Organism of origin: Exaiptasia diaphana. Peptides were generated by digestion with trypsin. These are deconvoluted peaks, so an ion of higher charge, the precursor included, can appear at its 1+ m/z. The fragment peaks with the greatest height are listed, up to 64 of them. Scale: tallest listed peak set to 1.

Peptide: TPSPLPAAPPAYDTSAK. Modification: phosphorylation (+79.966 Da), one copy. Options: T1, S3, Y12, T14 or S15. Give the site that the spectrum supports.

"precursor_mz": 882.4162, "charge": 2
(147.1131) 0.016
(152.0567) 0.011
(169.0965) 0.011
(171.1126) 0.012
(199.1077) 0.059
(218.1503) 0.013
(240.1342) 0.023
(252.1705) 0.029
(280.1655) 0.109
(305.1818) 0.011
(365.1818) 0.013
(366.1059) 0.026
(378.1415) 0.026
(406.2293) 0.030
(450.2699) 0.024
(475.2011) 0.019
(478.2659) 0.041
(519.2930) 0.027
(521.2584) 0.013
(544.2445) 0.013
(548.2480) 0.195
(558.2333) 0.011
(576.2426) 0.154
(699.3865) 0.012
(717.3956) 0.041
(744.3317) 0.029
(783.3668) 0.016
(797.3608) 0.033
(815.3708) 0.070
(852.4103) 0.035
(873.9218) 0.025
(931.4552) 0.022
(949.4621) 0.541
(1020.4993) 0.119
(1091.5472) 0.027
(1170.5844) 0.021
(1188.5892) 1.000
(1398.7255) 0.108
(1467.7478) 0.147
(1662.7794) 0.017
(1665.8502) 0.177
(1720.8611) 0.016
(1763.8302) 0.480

The answer is S3, corresponding to TPS[Phospho]PLPAAPPAYDTSAK. The ions b(2) at 199.1077, y(15)^2+ at 783.3668 and y(16) at 1662.7794 fit S3 and not T1. S3, not Y12, is consistent with b(5) at 576.2426, y(9) at 949.4621 and y(12) at 1188.5892. There is a fit between b(5) at 576.2426, y(9) at 949.4621 and y(12) at 1188.5892 and S3, and none between b(5) at 576.2426, y(9) at 949.4621 and y(12) at 1188.5892 and T14.

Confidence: 99%
Annotation: y(1) at 147.11, y(2) at 218.15, y(3) at 305.18, y(4) at 406.23, y(5) at 521.26, y(8) at 852.41, y(9) at 949.46, y(10) at 1020.50, y(12) at 1188.59, y(14) at 1398.73, y(15)^2+ at 783.37, y(16) at 1662.78, b(2) at 199.11, b(3) at 366.11, b(5) at 576.24, b(7) at 744.33, b(8) at 815.37, y(9)-18 at 931.46, y(12)-18 at 1170.58, y(15)-98 at 1467.75, b(4)-98 at 365.18, b(5)-98 at 478.27, b(5)-18 at 558.23, b(8)-98 at 717.40, b(8)-18 at 797.36, a(2) at 171.11, a(5) at 548.25, precursor at 1763.83, PA internal at 169.10, PAA internal at 240.13, S[Phospho]PL internal at 378.14, PLPAA internal at 450.27